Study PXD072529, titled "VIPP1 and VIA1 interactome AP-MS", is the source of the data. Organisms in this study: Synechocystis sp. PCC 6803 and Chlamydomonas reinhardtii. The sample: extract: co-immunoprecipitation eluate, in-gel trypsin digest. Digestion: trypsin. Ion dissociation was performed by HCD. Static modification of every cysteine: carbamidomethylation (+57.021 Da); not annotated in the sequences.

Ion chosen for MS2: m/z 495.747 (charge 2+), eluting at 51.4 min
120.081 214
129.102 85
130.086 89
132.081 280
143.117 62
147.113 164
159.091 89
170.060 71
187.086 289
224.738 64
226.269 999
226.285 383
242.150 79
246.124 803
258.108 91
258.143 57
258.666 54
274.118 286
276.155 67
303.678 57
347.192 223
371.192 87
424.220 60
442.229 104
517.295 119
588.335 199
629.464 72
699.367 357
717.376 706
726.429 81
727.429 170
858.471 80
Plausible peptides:
* SWEAGLAEK, very strong
PTMs: none; Chemical formula: C44H67N11O15; Theoretical neutral mass: 989.4818 Da; Share of listed intensity explained: 54%; Bond coverage: 6 of 8; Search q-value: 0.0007; Organism: Chlamydomonas reinhardtii
Ion assignments: 246.124 a2, 717.376 y7, 699.367 y7-18, 274.118 b2, 347.192 y3, 588.335 y6, 147.113 y1, 517.295 y5, 258.108 int EAG, 159.091 imm(W), 130.086 y1-17, 371.192 int EAGL, 129.102 y1-18, 242.150 int AGL, 276.155 y2, 258.143 y2-18